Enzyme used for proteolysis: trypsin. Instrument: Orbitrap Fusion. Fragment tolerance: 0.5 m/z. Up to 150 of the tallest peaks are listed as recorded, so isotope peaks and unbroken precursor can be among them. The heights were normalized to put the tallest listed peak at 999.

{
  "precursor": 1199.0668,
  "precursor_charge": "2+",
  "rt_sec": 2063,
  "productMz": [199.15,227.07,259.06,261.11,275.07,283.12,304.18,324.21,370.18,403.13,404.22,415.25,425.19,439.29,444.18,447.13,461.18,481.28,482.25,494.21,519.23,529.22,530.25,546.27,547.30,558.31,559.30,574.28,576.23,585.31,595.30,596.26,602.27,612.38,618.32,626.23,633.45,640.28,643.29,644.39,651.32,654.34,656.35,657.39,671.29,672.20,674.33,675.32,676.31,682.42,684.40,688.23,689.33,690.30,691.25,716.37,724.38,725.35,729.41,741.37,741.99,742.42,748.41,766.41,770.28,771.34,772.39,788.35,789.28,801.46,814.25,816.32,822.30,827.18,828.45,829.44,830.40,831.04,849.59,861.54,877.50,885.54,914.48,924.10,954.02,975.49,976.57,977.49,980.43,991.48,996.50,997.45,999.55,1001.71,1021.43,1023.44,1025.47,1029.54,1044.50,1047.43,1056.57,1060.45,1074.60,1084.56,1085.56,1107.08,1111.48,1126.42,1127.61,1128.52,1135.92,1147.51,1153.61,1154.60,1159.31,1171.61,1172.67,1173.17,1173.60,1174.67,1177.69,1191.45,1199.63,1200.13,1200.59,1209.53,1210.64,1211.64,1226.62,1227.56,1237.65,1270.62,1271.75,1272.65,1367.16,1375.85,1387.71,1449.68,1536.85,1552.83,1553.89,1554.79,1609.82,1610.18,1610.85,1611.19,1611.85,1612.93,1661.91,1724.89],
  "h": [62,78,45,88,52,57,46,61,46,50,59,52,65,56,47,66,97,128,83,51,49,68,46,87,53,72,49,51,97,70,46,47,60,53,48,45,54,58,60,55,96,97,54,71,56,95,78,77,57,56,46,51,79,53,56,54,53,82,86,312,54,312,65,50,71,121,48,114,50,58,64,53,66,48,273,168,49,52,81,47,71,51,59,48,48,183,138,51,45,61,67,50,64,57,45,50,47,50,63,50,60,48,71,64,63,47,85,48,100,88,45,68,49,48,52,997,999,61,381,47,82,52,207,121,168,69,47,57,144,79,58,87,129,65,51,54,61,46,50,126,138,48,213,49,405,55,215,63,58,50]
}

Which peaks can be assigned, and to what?
y10 = 1171.61; y6 = 741.37; y7 = 828.45; y15 = 1609.82; y8 = 975.49; y7 isotope = 829.44; b12 = 1226.62; y8 isotope = 976.57; y14 isotope = 1553.89; y4 = 481.28; y14 = 1552.83; b7-NH3 = 771.34; b7 = 788.35; b11 = 1127.61; b11 isotope = 1128.52; y2 = 261.11; b5 = 546.27; y11 = 1270.62; b12 isotope = 1227.56; b6 = 675.32; b7-H2O = 770.28; y9 = 1074.60; b12-NH3 = 1209.53; b5-NH3 = 529.22; a9 = 914.48; y6-NH3 = 724.38; b7 isotope = 789.28; y10-H2O = 1153.61; b7-NH3 isotope = 772.39; b12-NH3 isotope = 1210.64

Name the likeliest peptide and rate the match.
VDGNC[+57.0215]EIGPNAVPVFSPYGYNK (0.99)